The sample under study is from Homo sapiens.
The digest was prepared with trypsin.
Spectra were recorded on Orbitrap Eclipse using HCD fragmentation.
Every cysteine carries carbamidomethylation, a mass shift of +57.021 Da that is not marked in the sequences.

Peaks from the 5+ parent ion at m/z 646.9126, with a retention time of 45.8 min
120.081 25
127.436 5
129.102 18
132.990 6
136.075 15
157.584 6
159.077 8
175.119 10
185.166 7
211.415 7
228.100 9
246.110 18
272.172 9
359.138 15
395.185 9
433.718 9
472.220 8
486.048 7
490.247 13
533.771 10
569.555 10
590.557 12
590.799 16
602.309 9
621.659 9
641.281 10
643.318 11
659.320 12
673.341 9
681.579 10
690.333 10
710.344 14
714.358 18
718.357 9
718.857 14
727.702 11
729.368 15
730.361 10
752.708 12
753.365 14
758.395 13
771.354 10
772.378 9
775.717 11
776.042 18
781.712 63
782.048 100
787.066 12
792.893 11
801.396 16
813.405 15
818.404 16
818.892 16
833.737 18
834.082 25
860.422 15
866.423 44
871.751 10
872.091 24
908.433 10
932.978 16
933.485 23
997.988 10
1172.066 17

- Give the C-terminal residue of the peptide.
  R, arginine.

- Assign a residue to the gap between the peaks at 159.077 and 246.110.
  Taking the difference yields 87.033, in agreement with serine (S), residue mass 87.032.

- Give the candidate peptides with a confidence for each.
  TGSMLQNGVSDFETKSLTMHSIHNSQQPR - very strong

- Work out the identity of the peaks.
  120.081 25 Imm-F
127.436 5 ?
129.102 18 ?
132.990 6 ?
136.075 15 ?
157.584 6 ?
159.077 8 b2
175.119 10 y1
185.166 7 ?
211.415 7 ?
228.100 9 b3-18
246.110 18 b3
272.172 9 y2
359.138 15 b4-18
395.185 9 ?
433.718 9 y7^2
472.220 8 b5-18
486.048 7 ?
490.247 13 ?
533.771 10 y9^2
569.555 10 ?
590.557 12 ?
590.799 16 ?
602.309 9 y10^2
621.659 9 ?
641.281 10 ?
643.318 11 p-18^5
659.320 12 y11-17^2
673.341 9 ?
681.579 10 ?
690.333 10 ?
710.344 14 ?
714.358 18 y18^3
718.357 9 y12^2
718.857 14 y12^2 isotope
727.702 11 ?
729.368 15 y6
730.361 10 ?
752.708 12 y19^3
753.365 14 ?
758.395 13 ?
771.354 10 b8-18
772.378 9 ?
775.717 11 ?
776.042 18 ?
781.712 63 y20^3
782.048 100 y20^3 isotope
787.066 12 ?
792.893 11 ?
801.396 16 ?
813.405 15 ?
818.404 16 y14^2
818.892 16 ?
833.737 18 y22^3
834.082 25 ?
860.422 15 ?
866.423 44 y7
871.751 10 y23^3
872.091 24 y23^3 isotope
908.433 10 ?
932.978 16 y16^2
933.485 23 y16^2 isotope
997.988 10 ?
1172.066 17 y20^2

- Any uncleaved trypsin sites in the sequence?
  Total missed: 1 (after K15).

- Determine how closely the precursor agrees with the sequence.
  The error is +0.7 ppm, given a calculated m/z of 646.9122.